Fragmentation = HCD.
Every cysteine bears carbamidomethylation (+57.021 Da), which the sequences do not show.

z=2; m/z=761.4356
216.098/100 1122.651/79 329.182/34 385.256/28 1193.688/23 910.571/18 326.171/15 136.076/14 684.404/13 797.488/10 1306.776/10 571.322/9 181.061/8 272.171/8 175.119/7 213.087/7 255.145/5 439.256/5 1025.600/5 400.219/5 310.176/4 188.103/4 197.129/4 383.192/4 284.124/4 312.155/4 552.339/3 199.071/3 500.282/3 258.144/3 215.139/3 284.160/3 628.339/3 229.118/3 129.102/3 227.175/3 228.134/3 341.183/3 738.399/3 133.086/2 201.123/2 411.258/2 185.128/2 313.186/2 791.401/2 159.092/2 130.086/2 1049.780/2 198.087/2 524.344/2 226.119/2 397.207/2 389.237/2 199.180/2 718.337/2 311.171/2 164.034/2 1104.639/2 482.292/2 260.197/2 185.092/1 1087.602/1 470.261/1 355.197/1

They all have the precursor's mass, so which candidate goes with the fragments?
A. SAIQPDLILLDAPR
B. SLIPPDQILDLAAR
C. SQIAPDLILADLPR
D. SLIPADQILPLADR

The answer is C.

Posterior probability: 99%
Annotated peaks:
m/z 175.119: y1
m/z 272.171: y2
m/z 385.256: y3
m/z 500.282: y4
m/z 571.322: y5
m/z 684.404: y6
m/z 797.488: y7
m/z 910.571: y8
m/z 1025.600: y9
m/z 1122.651: y10
m/z 1193.688: y11
m/z 1306.776: y12
m/z 216.098: b2
m/z 329.182: b3
m/z 400.219: b4
m/z 255.145: y2-NH3
m/z 1104.639: y10-H2O
m/z 198.087: b2-H2O
m/z 199.071: b2-NH3
m/z 311.171: b3-H2O
m/z 312.155: b3-NH3
m/z 383.192: b4-NH3
m/z 188.103: a2
m/z 185.092: int(PD-CO)
m/z 185.128: int(IA)
m/z 199.180: int(LI-CO)
m/z 201.123: int(DL-CO)
m/z 213.087: int(PD)
m/z 227.175: int(LI)
m/z 229.118: int(DL)
m/z 284.124: int(APD)
m/z 313.186: int(QIA)
m/z 326.171: int(PDL)
m/z 397.207: int(IAPD)
m/z 439.256: int(PDLI)
m/z 552.339: int(PDLIL)